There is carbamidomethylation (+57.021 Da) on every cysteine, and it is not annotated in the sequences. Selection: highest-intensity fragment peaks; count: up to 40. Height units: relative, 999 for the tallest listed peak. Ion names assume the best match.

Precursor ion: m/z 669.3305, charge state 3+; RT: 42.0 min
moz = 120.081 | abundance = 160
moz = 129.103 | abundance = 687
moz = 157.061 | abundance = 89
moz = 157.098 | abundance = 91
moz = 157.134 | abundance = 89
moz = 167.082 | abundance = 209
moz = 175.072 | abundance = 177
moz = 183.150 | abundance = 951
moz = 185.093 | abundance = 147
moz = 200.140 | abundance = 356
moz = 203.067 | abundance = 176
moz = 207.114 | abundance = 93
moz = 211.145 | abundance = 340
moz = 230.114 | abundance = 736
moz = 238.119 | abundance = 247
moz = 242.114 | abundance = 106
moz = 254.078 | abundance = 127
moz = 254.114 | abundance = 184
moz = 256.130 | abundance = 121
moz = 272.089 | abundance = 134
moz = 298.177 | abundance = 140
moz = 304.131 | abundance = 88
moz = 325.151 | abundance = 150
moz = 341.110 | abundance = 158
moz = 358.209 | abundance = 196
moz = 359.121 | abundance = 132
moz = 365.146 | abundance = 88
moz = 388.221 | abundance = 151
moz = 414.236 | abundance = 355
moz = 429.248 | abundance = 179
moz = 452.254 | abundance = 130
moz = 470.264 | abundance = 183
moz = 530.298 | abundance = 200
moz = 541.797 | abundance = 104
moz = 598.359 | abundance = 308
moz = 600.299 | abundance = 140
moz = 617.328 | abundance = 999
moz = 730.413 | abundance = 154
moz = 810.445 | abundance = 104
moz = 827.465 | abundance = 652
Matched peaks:
mz,ion
120.081,imm. F
157.098,int. SP-CO
167.082,int. SP-H2O
175.072,a(2)
183.150,int. PI-CO
185.093,int. SP
200.140,int. AK
203.067,b(2)
211.145,int. PI
230.114,y(2)
238.119,int. PSA-H2O
256.130,int. PSA
272.089,b(3)-H2O
298.177,int. PIS
358.209,y(3)
359.121,b(4)-H2O
388.221,int. STAK
414.236,y(8)++
429.248,y(4)
470.264,int. PISTA
530.298,y(5)
541.797,y(11)++
598.359,int. PISTAK
600.299,y(6)-NH3
617.328,y(6)
730.413,y(7)
810.445,y(8)-NH3
827.465,y(8)
Shortlist: {"DSSSFALESPSAPISTAKPN": 0.90}
Mods: none | Formula: C86H136N22O33 | Calculated monoisotopic mass: 2004.9640 Da | Order not fixed by the main ion series: D1-S2, S3-S9, P10-A12, P19-N20

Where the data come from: Derived from Homo sapiens. The spectra were recorded with HCD fragmentation.